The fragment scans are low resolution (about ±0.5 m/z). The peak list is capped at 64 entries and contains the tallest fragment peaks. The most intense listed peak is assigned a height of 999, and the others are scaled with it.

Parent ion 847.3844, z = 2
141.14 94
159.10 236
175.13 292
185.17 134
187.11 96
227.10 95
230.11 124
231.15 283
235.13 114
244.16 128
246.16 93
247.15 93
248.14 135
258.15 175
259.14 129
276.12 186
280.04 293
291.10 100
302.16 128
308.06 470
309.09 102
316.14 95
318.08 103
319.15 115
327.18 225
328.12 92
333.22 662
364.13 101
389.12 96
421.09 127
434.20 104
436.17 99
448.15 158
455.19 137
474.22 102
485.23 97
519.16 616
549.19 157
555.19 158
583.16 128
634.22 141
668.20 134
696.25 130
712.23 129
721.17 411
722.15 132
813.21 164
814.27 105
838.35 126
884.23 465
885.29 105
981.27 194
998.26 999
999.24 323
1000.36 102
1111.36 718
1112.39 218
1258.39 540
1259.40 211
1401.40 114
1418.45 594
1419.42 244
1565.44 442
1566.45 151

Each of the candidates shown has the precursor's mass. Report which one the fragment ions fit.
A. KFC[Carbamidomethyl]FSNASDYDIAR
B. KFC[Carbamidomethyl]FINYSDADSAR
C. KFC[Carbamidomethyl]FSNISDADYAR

Choice B, KFC[Carbamidomethyl]FINYSDADSAR. Matched ions (b and y): 11 for A, 17 for B and 9 for C.

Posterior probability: 99%
Fragment annotation:
* 175.13 = y1
* 246.16 = y2
* 248.14 = a2
* 258.15 = b2-H2O
* 276.12 = b2
* 333.22 = y3
* 436.17 = b3
* 448.15 = y4
* 519.16 = y5
* 555.19 = a4
* 583.16 = b4
* 634.22 = y6
* 668.20 = a5
* 696.25 = b5
* 721.17 = y7
* 722.15 = y7 13C
* 838.35 = prec-H2O 2+
* 884.23 = y8
* 885.29 = y8 13C
* 981.27 = y9-NH3
* 998.26 = y9
* 999.24 = y9 13C
* 1111.36 = y10
* 1112.39 = y10 13C
* 1258.39 = y11
* 1259.40 = y11 13C
* 1401.40 = y12-NH3
* 1418.45 = y12
* 1419.42 = y12 13C
* 1565.44 = y13
* 1566.45 = y13 13C